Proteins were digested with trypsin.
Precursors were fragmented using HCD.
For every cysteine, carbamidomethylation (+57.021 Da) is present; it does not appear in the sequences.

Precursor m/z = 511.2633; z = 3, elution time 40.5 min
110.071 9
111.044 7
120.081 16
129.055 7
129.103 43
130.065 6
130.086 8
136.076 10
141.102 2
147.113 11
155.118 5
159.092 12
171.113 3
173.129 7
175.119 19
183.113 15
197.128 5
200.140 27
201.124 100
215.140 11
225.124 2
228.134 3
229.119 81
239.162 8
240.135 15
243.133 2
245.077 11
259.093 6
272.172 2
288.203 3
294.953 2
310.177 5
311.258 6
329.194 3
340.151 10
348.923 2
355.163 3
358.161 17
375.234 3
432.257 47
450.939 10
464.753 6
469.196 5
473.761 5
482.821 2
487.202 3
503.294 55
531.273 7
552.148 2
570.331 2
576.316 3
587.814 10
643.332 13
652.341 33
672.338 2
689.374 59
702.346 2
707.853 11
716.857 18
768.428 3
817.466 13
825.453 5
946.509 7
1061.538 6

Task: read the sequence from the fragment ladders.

Precursor at m/z 511.2633 and 3+, hence neutral mass 1530.768 Da.

y ladder as read from the C-terminus, with water plus a proton (19.018) as the base:
y1 175.119: +156.101 = R
y2 288.203: +113.084 = L/I
y3 375.234: +87.031 = S
y4 432.257: +57.023 = G
y5 503.294: +71.037 = A
y6 689.374: +186.080 = W
y7 817.466: +128.092 = K
y8 946.509: +129.043 = E
y9 1061.538: +115.029 = D
Step from the last y ion to MH+: 470.24 = a gap (residues unknown)

b series, N-terminal residue first, counted from a proton (1.007):
b2 229.119: +228.112 = a gap consistent with D + L/I, or E + V, or M + P
b3 358.161: +129.042 = E

The complement of y 1061.538 lies 113.08 from b 358.161: L/I

Result: [228.112 Da]ELDEKWAGSLR, incomplete where a mass is shown. L = Leu or Ile.

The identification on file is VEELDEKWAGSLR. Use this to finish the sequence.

The gap of 228.112 is VE, calculated 228.111.
Total: 1530.768 Da calculated, 1530.768 Da from the precursor.

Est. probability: 99%
Labelled peaks:
W immonium 159.092
y1 175.119
a2 201.124
internal-EL-CO 215.140
internal-EL-H2O 225.124
b2 229.119
internal-EL 243.133
internal-DE 245.077
internal-EE 259.093
y2 288.203
b3-H2O 340.151
b3 358.161
y3 375.234
y4 432.257
y8-H2O 2+ 464.753
y8 2+ 473.761
internal-EELD 487.202
y5 503.294
y9 2+ 531.273
y10 2+ 587.814
y11-H2O 2+ 643.332
y11 2+ 652.341
y6 689.374
y12-H2O 2+ 707.853
y12 2+ 716.857
y7 817.466
y8 946.509
y9 1061.538